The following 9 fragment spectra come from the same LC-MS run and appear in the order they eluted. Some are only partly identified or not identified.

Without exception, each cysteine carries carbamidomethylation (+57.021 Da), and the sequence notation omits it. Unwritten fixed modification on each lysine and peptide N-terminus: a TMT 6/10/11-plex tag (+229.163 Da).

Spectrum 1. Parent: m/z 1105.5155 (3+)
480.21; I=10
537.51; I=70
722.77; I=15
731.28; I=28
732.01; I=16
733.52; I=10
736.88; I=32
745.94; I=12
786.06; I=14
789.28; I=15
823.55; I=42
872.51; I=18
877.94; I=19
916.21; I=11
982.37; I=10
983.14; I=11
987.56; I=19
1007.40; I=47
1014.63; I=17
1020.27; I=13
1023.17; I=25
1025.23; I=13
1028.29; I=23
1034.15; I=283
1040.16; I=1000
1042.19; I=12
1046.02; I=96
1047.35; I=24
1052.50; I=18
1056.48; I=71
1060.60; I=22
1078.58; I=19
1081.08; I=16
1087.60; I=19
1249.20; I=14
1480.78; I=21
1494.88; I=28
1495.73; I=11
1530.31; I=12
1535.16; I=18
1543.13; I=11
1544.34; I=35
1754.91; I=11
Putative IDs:
1) ENQSEGKGS(ph)DS(ph)DSEGDNPEKK isolated at M+1 [60%]
2) ENQS(ph)EGKGSDS(ph)DSEGDNPEKK isolated at M+1 [20%]
3) ENQSEGKGS(ph)DSDS(ph)EGDNPEKK isolated at M+1 [5%]
The site of the modification is ambiguous.
From protein: Vacuolar protein sorting-associated protein 4A (VPS4A, Q9UN37); Protein's organism: Homo sapiens
Interpreted peaks under the best match: y5²⁺ = 537.51, y9²⁺ = 731.28, b10-H3PO4²⁺ = 736.88, y11-H3PO4²⁺ = 823.55

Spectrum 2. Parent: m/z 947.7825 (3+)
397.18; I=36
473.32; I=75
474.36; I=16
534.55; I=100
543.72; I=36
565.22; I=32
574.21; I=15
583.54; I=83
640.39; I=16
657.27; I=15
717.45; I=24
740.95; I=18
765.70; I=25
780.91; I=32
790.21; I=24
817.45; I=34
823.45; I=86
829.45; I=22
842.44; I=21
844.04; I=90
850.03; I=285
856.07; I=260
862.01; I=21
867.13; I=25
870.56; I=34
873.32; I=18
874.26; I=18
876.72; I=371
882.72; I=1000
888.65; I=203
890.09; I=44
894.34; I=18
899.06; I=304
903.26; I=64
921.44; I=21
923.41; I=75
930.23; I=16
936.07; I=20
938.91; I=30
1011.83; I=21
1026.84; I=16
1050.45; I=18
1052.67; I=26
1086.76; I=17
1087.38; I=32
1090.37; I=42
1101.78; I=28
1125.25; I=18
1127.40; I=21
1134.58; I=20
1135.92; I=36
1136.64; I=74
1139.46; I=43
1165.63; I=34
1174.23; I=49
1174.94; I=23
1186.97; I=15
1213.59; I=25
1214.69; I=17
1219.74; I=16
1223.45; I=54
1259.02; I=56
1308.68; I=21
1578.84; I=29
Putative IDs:
1) S(ph)PAPGAPTRS(ph)PST(ph)PAKS(ph)PK [65%]
2) S(ph)PAPGAPTRS(ph)PS(ph)TPAKS(ph)PK [20%]
3) S(ph)PAPGAPT(ph)RSPST(ph)PAKS(ph)PK [5%]
The site of the modification is ambiguous.
From protein: Myb-binding protein 1A (MYBBP1A, Q9BQG0); Protein's organism: Homo sapiens
Interpreted peaks under the best match: b1 = 397.18, y2 = 473.32, y2 13C = 474.36, y6-H3PO4²⁺ = 534.55, b3 = 565.22, y6²⁺ = 583.54, b16-H3PO4²⁺ = 1052.67, b16²⁺ = 1101.78, b17-H3PO4²⁺ = 1135.92, y6 = 1165.63, y18-H3PO4²⁺ = 1174.23, b10-H3PO4 = 1213.59, b10-H3PO4 13C = 1214.69

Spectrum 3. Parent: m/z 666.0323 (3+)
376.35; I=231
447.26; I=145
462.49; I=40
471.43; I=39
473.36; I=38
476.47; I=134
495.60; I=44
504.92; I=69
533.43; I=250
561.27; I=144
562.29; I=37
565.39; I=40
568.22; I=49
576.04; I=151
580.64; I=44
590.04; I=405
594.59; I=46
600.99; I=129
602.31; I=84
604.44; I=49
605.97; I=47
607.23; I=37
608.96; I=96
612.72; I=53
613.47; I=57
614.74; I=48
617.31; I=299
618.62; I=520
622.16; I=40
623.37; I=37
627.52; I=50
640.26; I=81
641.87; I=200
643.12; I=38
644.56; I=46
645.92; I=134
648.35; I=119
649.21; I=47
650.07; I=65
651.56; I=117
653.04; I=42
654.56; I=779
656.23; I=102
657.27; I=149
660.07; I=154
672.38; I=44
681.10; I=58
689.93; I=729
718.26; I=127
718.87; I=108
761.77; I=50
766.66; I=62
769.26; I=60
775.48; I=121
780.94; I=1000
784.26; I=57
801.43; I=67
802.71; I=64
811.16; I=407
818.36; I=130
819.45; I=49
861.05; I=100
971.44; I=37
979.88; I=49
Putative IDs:
1) AAVGQES(-h2o)PGGLEAGNAK [35%]
Interpreted peaks: y1 = 376.35, y2 = 447.26, b8²⁺ = 476.47, b10²⁺ = 533.43, y3 = 561.27, y3 13C = 562.29, b11²⁺ = 590.04, y4 = 618.62, b12²⁺ = 654.56, b5 = 656.23, prec-H2O³⁺ = 660.07, y5-NH3 = 672.38, b13²⁺ = 689.93, b14²⁺ = 718.26, b15²⁺ = 775.48, b16²⁺ = 811.16, y6 = 818.36, y6 13C = 819.45

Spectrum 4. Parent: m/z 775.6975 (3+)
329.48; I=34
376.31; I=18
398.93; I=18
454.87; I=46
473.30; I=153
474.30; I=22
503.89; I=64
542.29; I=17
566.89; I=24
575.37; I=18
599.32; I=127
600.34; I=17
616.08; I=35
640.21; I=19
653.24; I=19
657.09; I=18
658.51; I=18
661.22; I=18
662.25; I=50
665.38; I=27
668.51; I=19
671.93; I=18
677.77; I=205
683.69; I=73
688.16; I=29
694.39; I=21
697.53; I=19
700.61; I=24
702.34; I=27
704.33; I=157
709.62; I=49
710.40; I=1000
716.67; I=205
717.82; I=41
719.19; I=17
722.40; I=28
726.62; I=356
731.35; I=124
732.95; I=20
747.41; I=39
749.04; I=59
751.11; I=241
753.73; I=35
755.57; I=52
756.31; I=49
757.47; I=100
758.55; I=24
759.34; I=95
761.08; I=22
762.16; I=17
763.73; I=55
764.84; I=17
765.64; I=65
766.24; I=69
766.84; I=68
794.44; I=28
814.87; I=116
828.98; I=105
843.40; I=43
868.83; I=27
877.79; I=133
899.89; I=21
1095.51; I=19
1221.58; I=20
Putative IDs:
1) TAQS(ph)PAMVGS(ph)PIRS(ph)PK [80%]
2) T(ph)AQSPAMVGS(ph)PIRS(ph)PK [10%]
The site of the modification is ambiguous.
From protein: Transcription initiation factor TFIID subunit 3 (TAF3, Q5VWG9); Protein's organism: Homo sapiens
Interpreted peaks under the best match: y2 = 473.30, y2 13C = 474.30, y6²⁺ = 503.89, b4-H3PO4 or y13³⁺ = 599.32, y9²⁺ = 665.38, b12-H3PO4²⁺ = 716.67, y10²⁺ = 731.35, b12-H2O²⁺ = 756.31, y11-H2O²⁺ = 757.47, y12²⁺ = 814.87, b13²⁺ = 843.40, b14-H3PO4²⁺ = 877.79, b8 = 1095.51, b10-H3PO4 = 1221.58

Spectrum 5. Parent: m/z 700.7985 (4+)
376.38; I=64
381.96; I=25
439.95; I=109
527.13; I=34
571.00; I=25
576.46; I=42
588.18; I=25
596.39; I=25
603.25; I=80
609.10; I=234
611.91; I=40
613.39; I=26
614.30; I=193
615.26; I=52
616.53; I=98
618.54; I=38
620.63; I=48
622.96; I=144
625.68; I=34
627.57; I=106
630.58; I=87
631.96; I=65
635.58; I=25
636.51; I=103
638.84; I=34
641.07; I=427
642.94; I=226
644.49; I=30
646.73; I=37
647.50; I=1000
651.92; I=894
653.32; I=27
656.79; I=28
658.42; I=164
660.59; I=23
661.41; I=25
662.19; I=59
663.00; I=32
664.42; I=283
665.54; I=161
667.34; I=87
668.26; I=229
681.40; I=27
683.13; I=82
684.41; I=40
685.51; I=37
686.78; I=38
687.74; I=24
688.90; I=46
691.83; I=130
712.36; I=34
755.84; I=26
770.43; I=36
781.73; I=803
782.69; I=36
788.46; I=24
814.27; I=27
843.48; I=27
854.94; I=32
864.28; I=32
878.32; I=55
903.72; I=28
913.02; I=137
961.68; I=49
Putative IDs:
1) LSTT(ph)PS(ph)PTSS(ph)LHEDGVEDFRR [15%]
2) LS(ph)TTPS(ph)PTSS(ph)LHEDGVEDFRR [10%]
3) LSTT(ph)PS(ph)PTS(ph)SLHEDGVEDFRR [10%]
4) LST(ph)TPS(ph)PTSS(ph)LHEDGVEDFRR [5%]
The site of the modification is ambiguous.
Interpreted peaks under the best match: y7²⁺ or b6-H3PO4²⁺ = 439.95, y15³⁺ = 609.10, b4-H3PO4 = 614.30, b4-H3PO4 13C = 615.26, y10²⁺ = 630.58, b4 = 712.36, y12²⁺ = 770.43, y15²⁺ or b14-H3PO4²⁺ = 913.02

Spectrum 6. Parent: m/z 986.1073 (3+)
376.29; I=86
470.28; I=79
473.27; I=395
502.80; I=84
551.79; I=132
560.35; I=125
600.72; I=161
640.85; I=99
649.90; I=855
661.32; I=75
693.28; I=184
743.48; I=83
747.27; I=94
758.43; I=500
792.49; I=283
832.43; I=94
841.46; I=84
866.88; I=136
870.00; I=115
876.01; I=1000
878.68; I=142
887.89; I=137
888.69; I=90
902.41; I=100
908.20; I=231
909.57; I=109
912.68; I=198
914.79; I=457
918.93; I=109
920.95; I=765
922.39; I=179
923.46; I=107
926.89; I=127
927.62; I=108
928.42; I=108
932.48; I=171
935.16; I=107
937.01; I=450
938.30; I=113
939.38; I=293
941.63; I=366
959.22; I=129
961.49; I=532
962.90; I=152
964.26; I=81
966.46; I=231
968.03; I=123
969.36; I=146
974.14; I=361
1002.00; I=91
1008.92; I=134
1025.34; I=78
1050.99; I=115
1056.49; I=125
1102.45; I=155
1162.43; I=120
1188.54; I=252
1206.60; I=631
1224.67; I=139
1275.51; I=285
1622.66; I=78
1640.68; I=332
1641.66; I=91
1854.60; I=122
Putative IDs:
1) YSPTS(ph)PTYS(ph)PTSPVYT(ph)PTSPK [40%]
2) YS(ph)PTSPTYS(ph)PTSPVYT(ph)PTSPK [30%]
3) Y(ph)SPTSPTYS(ph)PTSPVYT(ph)PTSPK [15%]
The site of the modification is ambiguous.
From protein: DNA-directed RNA polymerase II subunit RPB1 (POLR2A, P24928); Protein's organism: Homo sapiens
Interpreted peaks under the best match: y1 = 376.29, y6²⁺ = 470.28, y2 = 473.27, y7-H3PO4²⁺ = 502.80, y7²⁺ = 551.79, y3 = 560.35, y9²⁺ = 649.90, y4 = 661.32, y10²⁺ = 693.28, y12-H3PO4²⁺ = 743.48, b5-H3PO4 = 747.27, y5 = 758.43, y12²⁺ = 792.49, y6-H3PO4 = 841.46, y13-H2O²⁺ = 866.88, y13²⁺ = 876.01, b13²⁺ or b14-H3PO4²⁺ = 878.68, b14-H2O²⁺ = 918.93, y6-NH3 = 922.39, y6-NH3 13C = 923.46, y6 = 939.38, y15-H3PO4²⁺ = 959.22, b7-H2O = 1025.34, b16-H3PO4²⁺ = 1050.99, y16²⁺ = 1056.49, y7 = 1102.45, b8-H2O = 1188.54, b8 = 1206.60, b9-H3PO4 = 1275.51, b14 = 1854.60

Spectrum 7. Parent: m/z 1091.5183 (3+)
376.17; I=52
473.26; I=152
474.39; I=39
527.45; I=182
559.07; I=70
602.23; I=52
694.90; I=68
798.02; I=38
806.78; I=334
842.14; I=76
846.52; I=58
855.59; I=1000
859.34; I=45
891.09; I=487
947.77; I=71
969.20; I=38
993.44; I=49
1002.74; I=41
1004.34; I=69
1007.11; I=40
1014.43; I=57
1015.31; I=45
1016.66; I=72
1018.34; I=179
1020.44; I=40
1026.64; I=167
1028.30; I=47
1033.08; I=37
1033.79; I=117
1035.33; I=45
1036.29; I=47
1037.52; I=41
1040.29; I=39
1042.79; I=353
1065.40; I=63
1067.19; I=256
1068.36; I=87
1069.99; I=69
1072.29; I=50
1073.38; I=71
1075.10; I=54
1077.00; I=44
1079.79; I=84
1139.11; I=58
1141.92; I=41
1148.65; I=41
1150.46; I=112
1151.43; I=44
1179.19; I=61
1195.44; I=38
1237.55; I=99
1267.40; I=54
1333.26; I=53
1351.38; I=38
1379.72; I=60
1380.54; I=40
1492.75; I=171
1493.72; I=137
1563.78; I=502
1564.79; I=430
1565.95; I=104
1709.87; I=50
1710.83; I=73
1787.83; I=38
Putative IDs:
1) ADTTT(ph)PTPTAILAPGS(ph)PAS(ph)PPGSLEPK [40%]
2) ADTTT(ph)PTPTAILAPGS(ph)PASPPGS(ph)LEPK [15%]
3) ADTT(ph)TPTPTAILAPGS(ph)PAS(ph)PPGSLEPK [10%]
4) ADTTTPT(ph)PTAILAPGS(ph)PAS(ph)PPGSLEPK [10%]
The site of the modification is ambiguous.
Interpreted peaks under the best match: y1 = 376.17, y2 = 473.26, y2 13C = 474.39, y8²⁺ = 527.45, y3 = 602.23, y11²⁺ = 694.90, y13²⁺ = 806.78, y15-H3PO4²⁺ = 842.14, y14-H2O²⁺ = 846.52, y14²⁺ = 855.59, y15²⁺ = 891.09, y16²⁺ = 947.77, b18²⁺ = 1026.64, b20-H2O²⁺ or b20-NH3²⁺ = 1150.46, b9 = 1195.44, y22²⁺ = 1237.55, b11 = 1379.72, b11 13C = 1380.54, b12 = 1492.75, b12 13C = 1493.72, b13 = 1563.78, b13 13C = 1564.79, y14 = 1709.87

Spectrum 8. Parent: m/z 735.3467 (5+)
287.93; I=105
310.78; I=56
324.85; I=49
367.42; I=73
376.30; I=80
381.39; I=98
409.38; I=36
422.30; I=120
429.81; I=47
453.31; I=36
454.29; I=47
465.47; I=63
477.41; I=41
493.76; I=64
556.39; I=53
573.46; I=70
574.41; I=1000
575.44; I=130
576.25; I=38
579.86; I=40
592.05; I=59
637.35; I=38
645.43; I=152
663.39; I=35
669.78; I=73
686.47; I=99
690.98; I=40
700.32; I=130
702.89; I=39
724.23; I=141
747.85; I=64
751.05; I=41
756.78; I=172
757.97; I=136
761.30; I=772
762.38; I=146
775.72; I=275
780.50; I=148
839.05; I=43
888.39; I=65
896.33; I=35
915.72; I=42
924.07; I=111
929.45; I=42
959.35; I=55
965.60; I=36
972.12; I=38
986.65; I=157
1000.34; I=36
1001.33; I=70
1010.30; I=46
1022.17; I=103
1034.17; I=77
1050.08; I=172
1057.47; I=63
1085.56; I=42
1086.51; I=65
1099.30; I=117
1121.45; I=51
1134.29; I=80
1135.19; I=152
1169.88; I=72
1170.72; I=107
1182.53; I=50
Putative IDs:
1) GS(ph)PPLPAGPVPSQDITLS(ph)S(ph)EEEAEVAAPTK [30%]
2) GS(ph)PPLPAGPVPSQDIT(ph)LS(ph)SEEEAEVAAPTK [20%]
3) GS(ph)PPLPAGPVPSQDIT(ph)LSS(ph)EEEAEVAAPTK [15%]
4) GS(ph)PPLPAGPVPS(ph)QDITLS(ph)SEEEAEVAAPTK [10%]
The site of the modification is ambiguous.
Interpreted peaks under the best match: y3²⁺ = 287.93, y1 = 376.30, b5²⁺ = 381.39, b3-H3PO4 = 453.31, b2 = 454.29, y2 = 477.41, y3-H2O = 556.39, y3 = 574.41, y3 13C = 575.44, y10²⁺ = 637.35, y4 = 645.43, b5-H3PO4 = 663.39, b5 = 761.30, b5 13C = 762.38, b7 = 929.45, b8 = 986.65, b10 = 1182.53

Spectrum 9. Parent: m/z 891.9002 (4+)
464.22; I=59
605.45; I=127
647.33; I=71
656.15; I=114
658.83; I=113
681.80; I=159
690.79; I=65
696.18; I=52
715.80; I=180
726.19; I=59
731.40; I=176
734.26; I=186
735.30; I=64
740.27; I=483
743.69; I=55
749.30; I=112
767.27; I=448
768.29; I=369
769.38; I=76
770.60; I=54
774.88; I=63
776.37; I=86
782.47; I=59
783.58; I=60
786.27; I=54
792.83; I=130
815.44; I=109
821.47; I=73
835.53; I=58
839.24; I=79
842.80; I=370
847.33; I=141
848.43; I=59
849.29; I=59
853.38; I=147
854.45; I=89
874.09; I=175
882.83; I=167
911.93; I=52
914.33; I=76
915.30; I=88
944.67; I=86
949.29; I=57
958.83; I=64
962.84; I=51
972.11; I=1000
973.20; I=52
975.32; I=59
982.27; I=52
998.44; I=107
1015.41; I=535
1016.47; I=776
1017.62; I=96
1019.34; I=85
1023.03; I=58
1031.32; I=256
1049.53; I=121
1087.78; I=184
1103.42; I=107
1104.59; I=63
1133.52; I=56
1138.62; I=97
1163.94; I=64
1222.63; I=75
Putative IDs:
1) ESSNNEQDNS(ph)LLEQYLTSVQQLEDADER isolated at M+1 [50%]
2) ESS(ph)NNEQDNSLLEQYLTSVQQLEDADER isolated at M+1 [5%]
3) ES(ph)SNNEQDNSLLEQYLTSVQQLEDADER isolated at M+1 [5%]
4) ESSNNEQDN(deam)S(ph)LLEQYLTSVQQLEDADER [5%]
Interpreted peaks under the best match: y5 = 605.45, b4 = 647.33, y6 = 734.26, y6 13C = 735.30, y7 = 847.33, y7 13C = 848.43, y8 = 975.32, y17²⁺ = 1019.34, b15²⁺ = 1031.32, b16²⁺ = 1087.78, y9 = 1103.42, y9 13C = 1104.59, b8 = 1133.52

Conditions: Organism: Homo sapiens. Sample conditions: strain: HEK293T; material: cells; extract: phosphopeptide enrichment (Fe-NTA); fraction: 4. Protease: trypsin. Spectra were recorded on Orbitrap Fusion Lumos using CID fragmentation. Expect fragment mass errors of up to 0.5 m/z.